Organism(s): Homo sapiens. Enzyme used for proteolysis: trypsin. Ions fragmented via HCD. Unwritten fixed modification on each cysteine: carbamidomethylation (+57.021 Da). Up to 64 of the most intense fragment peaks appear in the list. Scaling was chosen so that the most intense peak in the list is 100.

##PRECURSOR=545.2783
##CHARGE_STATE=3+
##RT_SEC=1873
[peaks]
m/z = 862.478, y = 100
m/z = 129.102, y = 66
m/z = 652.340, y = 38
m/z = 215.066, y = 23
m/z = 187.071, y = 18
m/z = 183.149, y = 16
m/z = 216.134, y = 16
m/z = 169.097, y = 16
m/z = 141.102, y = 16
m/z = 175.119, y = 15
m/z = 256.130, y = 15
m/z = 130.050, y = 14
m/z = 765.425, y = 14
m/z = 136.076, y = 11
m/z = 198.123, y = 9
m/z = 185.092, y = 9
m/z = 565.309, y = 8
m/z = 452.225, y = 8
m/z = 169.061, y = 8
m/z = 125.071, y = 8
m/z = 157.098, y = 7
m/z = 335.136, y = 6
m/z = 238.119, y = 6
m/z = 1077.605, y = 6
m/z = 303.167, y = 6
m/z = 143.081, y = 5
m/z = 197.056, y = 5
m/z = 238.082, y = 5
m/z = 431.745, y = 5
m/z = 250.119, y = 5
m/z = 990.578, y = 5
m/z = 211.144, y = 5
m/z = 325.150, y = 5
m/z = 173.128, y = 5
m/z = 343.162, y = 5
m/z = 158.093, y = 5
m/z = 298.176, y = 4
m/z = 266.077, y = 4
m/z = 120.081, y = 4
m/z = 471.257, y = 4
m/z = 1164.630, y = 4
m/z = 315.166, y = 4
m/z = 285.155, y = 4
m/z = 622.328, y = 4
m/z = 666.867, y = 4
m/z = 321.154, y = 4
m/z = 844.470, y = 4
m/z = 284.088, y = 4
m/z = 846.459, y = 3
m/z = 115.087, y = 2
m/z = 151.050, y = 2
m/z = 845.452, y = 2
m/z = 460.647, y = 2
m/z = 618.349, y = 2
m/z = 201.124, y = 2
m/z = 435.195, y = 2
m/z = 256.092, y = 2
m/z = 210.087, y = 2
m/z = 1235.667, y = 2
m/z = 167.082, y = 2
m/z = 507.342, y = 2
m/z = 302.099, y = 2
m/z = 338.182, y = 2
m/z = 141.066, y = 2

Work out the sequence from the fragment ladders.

The neutral mass calculated from the precursor m/z 545.2783 and charge 3+ is 1632.813 Da.

The y series is read from the C-terminus and starts from water plus a proton (19.018):
y1 175.119: +156.101 = R
y2 338.182: +163.063 = Y
y3 452.225: +114.043 = N
y4 565.309: +113.084 = L/I
y5 652.340: +87.031 = S
y6 765.425: +113.085 = L/I
y7 862.478: +97.053 = P
y8 990.578: +128.100 = K
y9 1077.605: +87.027 = S
y10 1164.630: +87.025 = S
y11 1235.667: +71.037 = A
Delta mass, final y ion to intact peptide (MH+): 398.15 = a stretch that the mass alone does not identify

The b ions, taken from the N-terminus, build up from a proton (1.007):
b 215.066: +214.059 = a stretch that the mass alone does not identify
b 302.099: +87.033 = S

Between the cleavages of b 302.099 and y 1235.667, by the precursor mass: 97.06 = P

Reading, N- to C-terminus: [214.059 Da]SPASSKPLSLNYR (unresolved stretches are given as masses). Leu and Ile weigh the same, so both are written L.

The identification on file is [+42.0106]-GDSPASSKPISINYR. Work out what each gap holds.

[+42.0106]-GD weighs 214.059, for the gap of 214.059.
Total: 1632.811 Da calculated, 1632.813 Da from the precursor.

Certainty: near certain
Peaks accounted for: 862.478 is y7 | 652.340 is y5 | 215.066 is b2 | 187.071 is a2 | 183.149 is int. PI-28 | 216.134 is int. SK | 169.097 is int. PA | 141.102 is int. PA-28 | 175.119 is y1 | 256.130 is int. SPA | 765.425 is y6 | 136.076 is imm. Y | 198.123 is int. SK-18 | 185.092 is int. SP | 565.309 is y4 | 452.225 is y3 | 157.098 is int. SP-28 | 238.119 is int. SPA-18 | 1077.605 is y9 | 303.167 is int. SSK | 197.056 is b2-18 | 431.745 is y7(2+) | 990.578 is y8 | 211.144 is int. PI | 173.128 is int. IS-28 | 343.162 is int. SPAS | 158.093 is y1-17 | 298.176 is int. PIS | 471.257 is int. PASSK | 1164.630 is y10 | 315.166 is int. SIN | 285.155 is int. SSK-18 | 666.867 is y12(2+) | 321.154 is y2-17 | 844.470 is y7-18 | 284.088 is b3-18 | 845.452 is y7-17 | 201.124 is int. IS | 1235.667 is y11 | 167.082 is int. SP-18 | 302.099 is b3 | 338.182 is y2